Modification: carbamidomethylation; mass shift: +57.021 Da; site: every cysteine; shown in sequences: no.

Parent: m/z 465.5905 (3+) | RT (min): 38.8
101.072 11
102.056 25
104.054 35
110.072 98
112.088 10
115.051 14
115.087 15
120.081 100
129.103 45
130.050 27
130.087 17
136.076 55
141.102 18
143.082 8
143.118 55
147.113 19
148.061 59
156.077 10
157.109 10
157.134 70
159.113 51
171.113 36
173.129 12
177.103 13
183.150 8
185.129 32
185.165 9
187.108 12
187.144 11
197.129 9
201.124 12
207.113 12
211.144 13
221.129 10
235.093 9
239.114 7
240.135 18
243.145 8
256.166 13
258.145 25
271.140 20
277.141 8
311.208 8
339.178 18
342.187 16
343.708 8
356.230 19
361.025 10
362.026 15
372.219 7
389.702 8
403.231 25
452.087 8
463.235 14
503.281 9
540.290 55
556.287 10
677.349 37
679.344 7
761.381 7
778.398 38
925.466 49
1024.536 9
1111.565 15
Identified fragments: 102.056 [immonium E], 110.072 [immonium H], 112.088 [immonium R-NH3], 120.081 [immonium F], 130.050 [y1-H2O], 143.118 [a2], 148.061 [y1], 159.113 [internal SV-CO], 171.113 [b2], 173.129 [internal LS-CO], 187.108 [internal SV], 201.124 [internal LS], 239.114 [internal TH], 240.135 [internal GLS-H2O], 258.145 [internal GLS], 339.178 [y5++], 389.702 [y6++], 403.231 [y3], 463.235 [y7++], 540.290 [y4], 556.287 [y9++], 677.349 [y5], 778.398 [y6], 925.466 [y7], 1024.536 [y8], 1111.565 [y9]
Rank 1: LGLSVFTHHRVE
Posterior probability: 99%
Not ruled out: none
PTMs: none
Monoisotopic mass: 1393.7466 Da
Intensity explained: 57%
Protein match: Multiple myeloma tumor-associated protein 2 (MMTAG2, Q9BU76)
Location: 143-154
Organism: Homo sapiens
Stretches of unproven order: L1-G2, R10-V11

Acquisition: In terms of species, the sample is from Homo sapiens. Sample details: material: cells; method: Q Exactive LC-MS/MS. Which fragmentation method? HCD.